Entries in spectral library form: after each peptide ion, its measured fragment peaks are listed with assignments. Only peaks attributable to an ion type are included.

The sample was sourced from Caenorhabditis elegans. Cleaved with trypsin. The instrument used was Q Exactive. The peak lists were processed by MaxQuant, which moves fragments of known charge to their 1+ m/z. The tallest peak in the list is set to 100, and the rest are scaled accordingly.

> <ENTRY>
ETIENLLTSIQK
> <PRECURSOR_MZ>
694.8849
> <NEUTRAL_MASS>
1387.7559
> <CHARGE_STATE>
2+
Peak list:
m=147.1129 h=42 y1
m=187.1438 h=15 internal TI-CO
m=197.1281 h=6 internal TI-H2O
m=200.1409 h=4 internal NL-CO
m=203.1026 h=21 a2
m=213.0867 h=63 b2-H2O
m=215.1387 h=19 internal TI
m=216.0972 h=7 internal EN-CO
m=226.0824 h=5 internal EN-H2O
m=227.1752 h=4 internal LL
m=228.1338 h=37 internal NL
m=231.0974 h=37 b2
m=242.1491 h=4 internal IQ
m=243.1340 h=22 internal IE
m=244.0929 h=17 internal EN
m=257.1602 h=23 y2-H2O
m=258.1451 h=27 y2-NH3
m=275.1710 h=33 y2
m=311.1704 h=6 internal SIQ-H2O
m=326.1717 h=45 b3-H2O
m=329.1806 h=8 internal SIQ
m=339.1665 h=7 internal IEN-H2O
m=341.2171 h=5 internal NLL
m=344.1827 h=3 b3
m=357.1756 h=21 internal IEN
m=388.2544 h=18 y3
m=442.2672 h=5 internal NLLT
m=455.2086 h=6 b4-H2O
m=475.2888 h=36 y4
m=569.2567 h=7 b5-H2O
m=570.2413 h=4 b5-NH3
m=576.3356 h=88 y5
m=682.3446 h=20 b6-H2O
m=689.4188 h=100 y6
m=802.5032 h=32 y7
m=899.5181 h=6 y8-NH3
m=916.5457 h=83 y8
m=1027.5796 h=8 y9-H2O
m=1028.5623 h=14 y9-NH3
m=1045.5879 h=80 y9
m=1158.6681 h=22 y10
END
Assignment confidence: 99%

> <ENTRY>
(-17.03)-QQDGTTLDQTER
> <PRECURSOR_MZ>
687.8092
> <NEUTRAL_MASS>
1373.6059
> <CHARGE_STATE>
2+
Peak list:
m=158.0924 h=13 y1-NH3
m=175.1185 h=48 y1
m=240.0980 h=20 b2
m=304.1600 h=8 y2
m=405.2066 h=13 y3
m=495.1814 h=12 b5-H2O
m=533.2676 h=28 y4
m=596.2297 h=11 b6-H2O
m=648.2927 h=91 y5
m=761.3781 h=56 y6
m=862.4224 h=100 y7
m=1020.5018 h=7 y9
END
Assignment confidence: 99%